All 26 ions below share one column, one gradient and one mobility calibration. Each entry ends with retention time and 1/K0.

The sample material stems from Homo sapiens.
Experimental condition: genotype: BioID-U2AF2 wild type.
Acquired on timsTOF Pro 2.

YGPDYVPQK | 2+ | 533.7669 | 39.7 min | 0.907
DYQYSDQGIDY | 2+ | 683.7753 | 63.5 min | 0.987
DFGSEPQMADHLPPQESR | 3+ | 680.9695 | 56.8 min | 0.894
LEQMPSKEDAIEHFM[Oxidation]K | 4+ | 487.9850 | 49.9 min | 0.843
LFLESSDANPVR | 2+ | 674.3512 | 60.4 min | 0.999
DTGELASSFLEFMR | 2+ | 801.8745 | 100.1 min | 1.036
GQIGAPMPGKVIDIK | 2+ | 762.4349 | 60.5 min | 1.075
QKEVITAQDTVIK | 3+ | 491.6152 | 43.1 min | 0.823
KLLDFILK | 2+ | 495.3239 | 74.4 min | 0.877
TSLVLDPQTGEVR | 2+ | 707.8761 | 59.3 min | 1.008
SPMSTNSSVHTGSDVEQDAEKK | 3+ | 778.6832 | 32.7 min | 1.028
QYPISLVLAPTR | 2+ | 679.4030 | 78.7 min | 0.988
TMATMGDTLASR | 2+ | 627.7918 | 48.8 min | 0.961
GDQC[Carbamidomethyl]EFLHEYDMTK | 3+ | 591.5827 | 57.8 min | 0.908
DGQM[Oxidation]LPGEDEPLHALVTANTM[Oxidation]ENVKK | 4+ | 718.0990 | 65.6 min | 0.977
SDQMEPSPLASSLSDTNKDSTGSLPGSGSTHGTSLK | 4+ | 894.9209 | 61.0 min | 1.126
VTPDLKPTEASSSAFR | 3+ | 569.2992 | 51.0 min | 0.877
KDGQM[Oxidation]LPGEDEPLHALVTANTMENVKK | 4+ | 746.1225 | 63.5 min | 0.998
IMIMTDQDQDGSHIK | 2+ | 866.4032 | 49.0 min | 1.131
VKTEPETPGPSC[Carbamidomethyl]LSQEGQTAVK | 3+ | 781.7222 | 47.8 min | 0.952
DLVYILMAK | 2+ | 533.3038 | 83.9 min | 0.900
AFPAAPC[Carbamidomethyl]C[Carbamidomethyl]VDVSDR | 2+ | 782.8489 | 58.5 min | 1.049
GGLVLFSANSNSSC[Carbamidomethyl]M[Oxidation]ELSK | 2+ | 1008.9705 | 68.8 min | 1.206
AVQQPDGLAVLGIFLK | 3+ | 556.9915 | 102.1 min | 0.893
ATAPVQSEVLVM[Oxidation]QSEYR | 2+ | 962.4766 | 59.2 min | 1.155
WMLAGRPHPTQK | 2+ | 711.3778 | 33.5 min | 1.053